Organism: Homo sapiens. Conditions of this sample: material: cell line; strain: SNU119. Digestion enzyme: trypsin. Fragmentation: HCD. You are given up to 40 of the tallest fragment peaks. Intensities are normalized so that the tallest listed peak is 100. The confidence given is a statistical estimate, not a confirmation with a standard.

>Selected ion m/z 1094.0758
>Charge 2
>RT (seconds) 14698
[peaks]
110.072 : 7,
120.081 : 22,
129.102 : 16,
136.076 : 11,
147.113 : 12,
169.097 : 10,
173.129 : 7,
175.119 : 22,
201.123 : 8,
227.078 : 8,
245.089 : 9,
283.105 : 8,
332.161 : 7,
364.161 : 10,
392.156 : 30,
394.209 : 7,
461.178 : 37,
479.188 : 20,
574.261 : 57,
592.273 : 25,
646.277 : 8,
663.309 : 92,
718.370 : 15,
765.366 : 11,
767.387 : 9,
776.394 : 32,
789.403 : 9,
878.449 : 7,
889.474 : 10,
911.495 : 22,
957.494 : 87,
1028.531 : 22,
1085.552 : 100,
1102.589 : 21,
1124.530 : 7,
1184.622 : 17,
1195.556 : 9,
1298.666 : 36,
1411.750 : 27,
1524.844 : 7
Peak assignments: Imm-F at 120.08, int. AP at 169.10, int. SL-CO at 173.13, y1 at 175.12, int. SL at 201.12, b2-H2O at 227.08, b2 at 245.09, a3 at 364.16, b3 at 392.16, b4-H2O at 461.18, b4 at 479.19, b5-H2O at 574.26, b5 at 592.27, b6-NH3 at 646.28, b6 at 663.31, y7 at 718.37, b7 at 776.39, y8 at 789.40, b8 at 889.47, y10 at 957.49, y11 at 1028.53, y12 at 1085.55, b10 at 1102.59, y13 at 1184.62, y14 at 1298.67, y15 at 1411.75, y16 at 1524.84
ID: [Carbamyl]-SNFSLAILNVGAPAAGMNAAVR (99%)
Modifications: carbamylation on the N-terminus
Molecular formula: C94H155N29O29S
Monoisotopic mass: 2186.1266 Da
Precursor error: +4.8 ppm
Matched intensity: 85%
Protein match: ATP-dependent 6-phosphofructokinase, liver type (PFKL, P17858)
Location: 398-419
Order not fixed by the main ion series: S1-N2, P13-A14, G16-V21